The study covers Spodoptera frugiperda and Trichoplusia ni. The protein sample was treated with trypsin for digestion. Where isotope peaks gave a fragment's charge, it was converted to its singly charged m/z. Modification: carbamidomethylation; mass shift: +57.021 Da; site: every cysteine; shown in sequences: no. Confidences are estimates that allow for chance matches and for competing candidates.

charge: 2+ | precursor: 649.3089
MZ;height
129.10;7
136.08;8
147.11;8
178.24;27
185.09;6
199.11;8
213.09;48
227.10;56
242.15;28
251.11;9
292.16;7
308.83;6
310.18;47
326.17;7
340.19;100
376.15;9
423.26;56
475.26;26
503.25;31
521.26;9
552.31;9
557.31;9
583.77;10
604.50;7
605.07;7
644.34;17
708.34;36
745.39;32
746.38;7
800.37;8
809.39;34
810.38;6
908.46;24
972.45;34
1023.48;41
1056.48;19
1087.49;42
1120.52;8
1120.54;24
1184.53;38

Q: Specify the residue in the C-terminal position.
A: Arginine (R)

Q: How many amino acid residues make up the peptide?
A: 11 residues in total.

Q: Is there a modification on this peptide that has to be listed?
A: Yes (oxidation on M10).

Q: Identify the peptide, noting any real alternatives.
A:
1) LPDYTSAEVM(+15.99)R, 0.99

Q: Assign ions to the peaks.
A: {"708.34": "y6", "809.39": "y7", "972.45": "y8", "1087.49": "y9", "1184.53": "y10", "326.17": "b3", "557.31": "y5-CH4SO", "644.34": "y6-CH4SO", "745.39": "y7-CH4SO", "908.46": "y8-CH4SO", "1120.54": "y10-CH4SO", "583.77": "y10-H2O(2+)", "376.15": "internal-PDY", "136.08": "Imm-Y"}

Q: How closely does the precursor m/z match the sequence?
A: A theoretical m/z of 649.3083 puts the error at +1.0 ppm.

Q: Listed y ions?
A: y6, y7, y8, y9 and y10.